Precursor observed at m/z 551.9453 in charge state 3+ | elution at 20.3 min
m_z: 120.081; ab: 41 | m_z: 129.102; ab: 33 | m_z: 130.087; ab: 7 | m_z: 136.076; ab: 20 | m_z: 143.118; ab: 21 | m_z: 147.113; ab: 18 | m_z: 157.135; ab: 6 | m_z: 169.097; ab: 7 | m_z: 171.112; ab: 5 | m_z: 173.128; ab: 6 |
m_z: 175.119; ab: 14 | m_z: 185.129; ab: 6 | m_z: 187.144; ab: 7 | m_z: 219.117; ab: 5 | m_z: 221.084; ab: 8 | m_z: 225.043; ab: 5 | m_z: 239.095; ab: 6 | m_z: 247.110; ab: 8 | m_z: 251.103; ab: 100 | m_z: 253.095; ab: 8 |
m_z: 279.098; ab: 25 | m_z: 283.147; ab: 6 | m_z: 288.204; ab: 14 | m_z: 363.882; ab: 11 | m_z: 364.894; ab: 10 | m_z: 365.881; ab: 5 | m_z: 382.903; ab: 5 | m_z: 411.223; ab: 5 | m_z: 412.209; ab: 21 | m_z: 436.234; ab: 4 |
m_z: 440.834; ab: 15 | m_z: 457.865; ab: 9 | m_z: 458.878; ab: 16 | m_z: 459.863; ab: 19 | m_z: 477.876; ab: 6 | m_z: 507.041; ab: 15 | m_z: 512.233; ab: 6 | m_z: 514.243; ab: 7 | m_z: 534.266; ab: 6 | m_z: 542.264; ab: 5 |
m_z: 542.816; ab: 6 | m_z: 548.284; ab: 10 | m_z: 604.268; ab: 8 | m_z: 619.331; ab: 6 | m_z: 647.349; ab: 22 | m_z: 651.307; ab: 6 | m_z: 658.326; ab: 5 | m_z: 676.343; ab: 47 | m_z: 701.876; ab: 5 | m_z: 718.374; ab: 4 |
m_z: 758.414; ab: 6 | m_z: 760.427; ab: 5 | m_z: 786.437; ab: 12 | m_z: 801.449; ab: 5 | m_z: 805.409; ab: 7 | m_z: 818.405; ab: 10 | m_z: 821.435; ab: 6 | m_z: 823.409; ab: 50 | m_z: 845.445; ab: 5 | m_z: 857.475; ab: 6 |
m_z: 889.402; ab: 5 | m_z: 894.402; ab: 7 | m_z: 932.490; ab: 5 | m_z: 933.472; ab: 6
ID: DHGLIDDQISEQRK [90%]
Chemical formula: C68H112N22O26; Calculated monoisotopic mass: 1652.8118 Da; Precursor error: +1.4 ppm; Share of listed intensity explained: 14%; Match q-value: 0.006
Labelled peaks: 129.102 y1-H2O+ | 647.349 y5+ | 147.113 y1+ | 253.095 b2+ | 894.402 b8+ | 130.087 y1-NH3+ | 651.307 b6+ | 760.427 y6+ | 436.234 y7-NH3++

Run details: Digestion protease: trypsin. Mass spectrometer: LTQ Orbitrap Elite. Fragmentation method: HCD.